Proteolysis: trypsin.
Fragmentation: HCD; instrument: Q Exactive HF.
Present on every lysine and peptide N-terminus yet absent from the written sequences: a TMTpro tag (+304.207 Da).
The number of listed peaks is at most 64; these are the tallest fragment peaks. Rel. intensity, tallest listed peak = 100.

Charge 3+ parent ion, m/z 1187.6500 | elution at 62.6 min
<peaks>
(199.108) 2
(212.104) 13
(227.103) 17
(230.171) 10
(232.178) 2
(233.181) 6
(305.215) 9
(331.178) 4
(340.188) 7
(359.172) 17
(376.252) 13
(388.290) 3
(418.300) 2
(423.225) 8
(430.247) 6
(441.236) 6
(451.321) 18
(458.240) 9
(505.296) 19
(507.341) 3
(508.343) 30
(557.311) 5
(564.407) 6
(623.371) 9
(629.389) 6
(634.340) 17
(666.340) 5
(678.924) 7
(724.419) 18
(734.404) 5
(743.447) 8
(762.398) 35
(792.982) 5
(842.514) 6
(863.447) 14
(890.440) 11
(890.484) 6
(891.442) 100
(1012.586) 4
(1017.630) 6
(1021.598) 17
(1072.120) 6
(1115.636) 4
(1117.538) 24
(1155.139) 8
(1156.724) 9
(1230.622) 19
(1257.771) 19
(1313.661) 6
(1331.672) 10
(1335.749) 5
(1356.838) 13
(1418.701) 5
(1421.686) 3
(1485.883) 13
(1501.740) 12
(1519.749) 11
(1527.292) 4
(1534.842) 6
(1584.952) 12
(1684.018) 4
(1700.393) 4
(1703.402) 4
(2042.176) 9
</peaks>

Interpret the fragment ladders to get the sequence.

The precursor is at m/z 1187.6500, its charge is 3+, and its neutral mass is 3559.928 Da.

In the y series, reading runs from the C-terminus and begins at water plus a proton (19.018):
y1 451.321: +432.303 = K(+304.21)
y2 508.343: +57.022 = G
y3 623.371: +115.028 = D
y4 724.419: +101.048 = T
y5 1156.724: +432.305 = K(+304.21)
y6 1257.771: +101.047 = T
y7 1356.838: +99.067 = V
y8 1485.883: +129.045 = E
y9 1584.952: +99.069 = V
y10 1684.018: +99.066 = V
y? 2042.176: +358.158 = an unread stretch
What remains between the final y ion and the whole peptide (MH+)? 1518.76 = an unread stretch

b series | from N-terminus | start H+ (1.007):
b1 376.252: +375.245 = A with the terminal +304.21
b2 505.296: +129.044 = E
b3 634.340: +129.044 = E
b4 762.398: +128.058 = Q
b5 891.442: +129.044 = E
b7 1117.538: +226.096 = a mass that would fit E + P
b8 1230.622: +113.084 = L/I
b9 1331.672: +101.050 = T
b10 1418.701: +87.029 = S
b11 1519.749: +101.048 = T

Reading, N- to C-terminus: AEEQE<226.096>LTST<358.158>VVEVTKTDGK (unresolved stretches are given as masses). Each L may be isoleucine.

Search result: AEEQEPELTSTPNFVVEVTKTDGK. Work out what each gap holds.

- PE: calculated 226.095, observed 226.096
- PNF: calculated 358.164, observed 358.158
Peptide mass: 3559.908 Da (calculated).

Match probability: 99%
Fragment assignments: 451.321 -> y1; 508.343 -> y2; 623.371 -> y3; 724.419 -> y4; 1156.724 -> y5; 1257.771 -> y6; 629.389 -> y6++; 1356.838 -> y7; 678.924 -> y7++; 1485.883 -> y8; 743.447 -> y8++; 1584.952 -> y9; 792.982 -> y9++; 1684.018 -> y10; 842.514 -> y10++; 2042.176 -> y13; 1021.598 -> y13++; 1072.120 -> y14++; 1115.636 -> y15++; 1335.749 -> y19++; 376.252 -> b1; 505.296 -> b2; 634.340 -> b3; 762.398 -> b4; 891.442 -> b5; 1117.538 -> b7; 1230.622 -> b8; 1331.672 -> b9; 1418.701 -> b10; 1519.749 -> b11; 1527.292 -> b22++; 1012.586 -> y13-H2O++; 1313.661 -> b9-H2O; 1501.740 -> b11-H2O; 734.404 -> a4; 863.447 -> a5; 199.108 -> TP internal; 212.104 -> PN internal; 227.103 -> EP internal; 340.188 -> PEL internal; 359.172 -> PNF internal; 441.236 -> PELT internal; 458.240 -> PNFV internal; 557.311 -> PNFVV internal; 305.215 -> cleaved tag